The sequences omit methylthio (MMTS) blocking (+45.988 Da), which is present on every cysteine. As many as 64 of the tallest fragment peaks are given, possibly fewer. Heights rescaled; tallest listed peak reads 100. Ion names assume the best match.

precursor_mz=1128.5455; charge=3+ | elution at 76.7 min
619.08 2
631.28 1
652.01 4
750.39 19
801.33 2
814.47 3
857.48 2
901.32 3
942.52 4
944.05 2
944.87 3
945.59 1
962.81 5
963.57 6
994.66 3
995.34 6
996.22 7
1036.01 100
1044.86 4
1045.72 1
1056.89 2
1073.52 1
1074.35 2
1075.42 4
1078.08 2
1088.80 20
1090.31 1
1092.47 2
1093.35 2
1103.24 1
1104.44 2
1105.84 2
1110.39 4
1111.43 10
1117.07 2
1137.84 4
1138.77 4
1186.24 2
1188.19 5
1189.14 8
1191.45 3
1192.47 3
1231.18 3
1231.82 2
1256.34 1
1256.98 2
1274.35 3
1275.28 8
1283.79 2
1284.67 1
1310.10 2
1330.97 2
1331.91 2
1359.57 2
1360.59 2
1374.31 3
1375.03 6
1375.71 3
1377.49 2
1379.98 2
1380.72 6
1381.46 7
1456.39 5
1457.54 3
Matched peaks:
901.32: y17++
1088.80: y21++
1231.18: y24++ +SVV
1456.39: y28++
1036.01: y20-H2O++
750.39: y7-H2O or y14++
Peptide candidates:
- QSSGLYSLSSVVSVTSSSQPVTCN(deam)VAHPATNTK - 0.65
- QSSGLYSLSSVVSVTSSSQPVTCNVAHPATN(deam)TK - 0.25
The peaks do not settle the modification site.

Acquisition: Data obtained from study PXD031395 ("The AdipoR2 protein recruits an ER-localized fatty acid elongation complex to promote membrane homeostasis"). Species listed for the study: Caenorhabditis elegans and Homo sapiens. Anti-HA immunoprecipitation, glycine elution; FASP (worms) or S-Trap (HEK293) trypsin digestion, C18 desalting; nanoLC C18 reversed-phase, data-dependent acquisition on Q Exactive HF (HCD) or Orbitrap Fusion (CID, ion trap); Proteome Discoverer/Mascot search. Sample details: material: whole worms; extract: anti-HA immunoprecipitate; method: Orbitrap Fusion, CID ion trap. Protease for the digest: trypsin. These are CID spectra. The fragment scans are low resolution (about ±0.5 m/z).